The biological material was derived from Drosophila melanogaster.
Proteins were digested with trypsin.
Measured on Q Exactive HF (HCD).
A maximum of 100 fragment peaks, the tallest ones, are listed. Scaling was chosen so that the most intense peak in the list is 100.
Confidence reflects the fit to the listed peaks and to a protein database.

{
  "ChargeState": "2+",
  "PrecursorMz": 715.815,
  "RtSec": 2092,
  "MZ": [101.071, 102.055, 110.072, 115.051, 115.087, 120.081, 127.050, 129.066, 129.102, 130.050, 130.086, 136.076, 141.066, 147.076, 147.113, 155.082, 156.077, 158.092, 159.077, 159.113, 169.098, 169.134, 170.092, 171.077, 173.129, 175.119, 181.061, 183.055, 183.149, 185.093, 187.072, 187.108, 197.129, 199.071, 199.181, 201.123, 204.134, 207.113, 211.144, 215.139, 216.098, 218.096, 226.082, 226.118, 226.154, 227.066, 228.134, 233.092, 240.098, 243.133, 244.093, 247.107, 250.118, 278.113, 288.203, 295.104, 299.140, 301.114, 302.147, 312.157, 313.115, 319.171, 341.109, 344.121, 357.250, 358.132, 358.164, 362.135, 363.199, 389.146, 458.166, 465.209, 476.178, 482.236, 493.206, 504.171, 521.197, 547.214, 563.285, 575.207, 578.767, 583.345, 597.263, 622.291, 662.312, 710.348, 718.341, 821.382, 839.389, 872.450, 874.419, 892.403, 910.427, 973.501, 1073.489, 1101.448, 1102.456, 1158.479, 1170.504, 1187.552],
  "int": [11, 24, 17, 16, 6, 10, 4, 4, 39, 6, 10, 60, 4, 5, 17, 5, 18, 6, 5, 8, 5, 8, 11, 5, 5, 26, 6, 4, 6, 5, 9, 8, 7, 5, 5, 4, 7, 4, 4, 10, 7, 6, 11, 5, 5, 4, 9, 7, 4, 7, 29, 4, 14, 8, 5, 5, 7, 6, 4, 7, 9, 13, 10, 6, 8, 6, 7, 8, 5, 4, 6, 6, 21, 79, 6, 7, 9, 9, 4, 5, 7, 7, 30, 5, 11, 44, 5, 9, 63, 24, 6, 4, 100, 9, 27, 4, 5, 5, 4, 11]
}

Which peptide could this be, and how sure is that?
1) GGENYAELDYGSR 99%

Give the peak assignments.
| m/z | ion |
|---|---|
| 175.119 | y1 |
| 319.171 | y3 |
| 482.236 | y4 |
| 597.263 | y5 |
| 710.348 | y6 |
| 839.389 | y7 |
| 910.427 | y8 |
| 1073.489 | y9 |
| 115.051 | b2 |
| 244.093 | b3 |
| 358.132 | b4 |
| 521.197 | b5 |
| 158.092 | y1-NH3 |
| 302.147 | y3-NH3 |
| 465.209 | y4-NH3 |
| 821.382 | y7-H2O |
| 1170.504 | y10-NH3 |
| 226.082 | b3-H2O |
| 341.109 | b4-NH3 |
| 504.171 | b5-NH3 |
| 575.207 | b6-NH3 |
| 216.098 | a3 |
| 493.206 | a5 |
| 159.077 | internal GE-CO |
| 187.072 | internal GE |
| 215.139 | internal EL-CO |
| 243.133 | internal EL |
| 250.118 | internal NY-CO |
| 278.113 | internal NY |
| 301.114 | internal GEN |
| 358.164 | internal ELD |
| 102.055 | imm E |
| 136.076 | imm Y |

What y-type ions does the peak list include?
y1, y3, y4, y5, y6, y7, y8 and y9.